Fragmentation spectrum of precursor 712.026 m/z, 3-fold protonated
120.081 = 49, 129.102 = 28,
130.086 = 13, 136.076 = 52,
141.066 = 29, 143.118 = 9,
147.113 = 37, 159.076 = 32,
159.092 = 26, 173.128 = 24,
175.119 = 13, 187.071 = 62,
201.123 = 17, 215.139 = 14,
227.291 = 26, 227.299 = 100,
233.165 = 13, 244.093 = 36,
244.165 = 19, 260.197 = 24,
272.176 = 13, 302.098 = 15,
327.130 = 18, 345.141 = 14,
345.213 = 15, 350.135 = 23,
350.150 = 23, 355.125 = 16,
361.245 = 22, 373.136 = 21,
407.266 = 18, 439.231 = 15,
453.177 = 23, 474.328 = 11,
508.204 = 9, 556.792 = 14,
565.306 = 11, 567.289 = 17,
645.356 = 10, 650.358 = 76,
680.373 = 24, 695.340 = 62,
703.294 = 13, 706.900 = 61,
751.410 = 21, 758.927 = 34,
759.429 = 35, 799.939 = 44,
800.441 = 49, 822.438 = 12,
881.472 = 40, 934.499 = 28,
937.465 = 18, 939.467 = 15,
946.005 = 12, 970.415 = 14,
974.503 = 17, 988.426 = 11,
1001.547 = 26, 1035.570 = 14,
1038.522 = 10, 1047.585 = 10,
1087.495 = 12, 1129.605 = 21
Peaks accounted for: {"147.113": "y1", "260.197": "y2", "361.245": "y3", "474.328": "y4", "1001.547": "y8", "1129.605": "y9", "565.306": "y9²⁺", "650.358": "y11²⁺", "706.900": "y12²⁺", "799.939": "y13²⁺", "881.472": "y14²⁺", "974.503": "y16²⁺", "187.071": "b2", "244.093": "b3", "373.136": "b4", "129.102": "y1-H2O", "130.086": "y1-NH3", "556.792": "y9-NH3²⁺", "355.125": "b4-H2O", "159.076": "a2", "345.141": "a4", "215.139": "int LT", "302.098": "int DGE", "350.135": "int GEY", "350.150": "int YW", "136.076": "imm Y", "159.092": "imm W", "800.441": "y13²⁺ M+1"}
Proposed peptide: ADGEYWLGLQNM(ox)H(ox)LLTLK (prob. 70%)

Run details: Sample origin: Homo sapiens. The proteins were cleaved with trypsin. Acquired on Orbitrap Exploris 480 with HCD.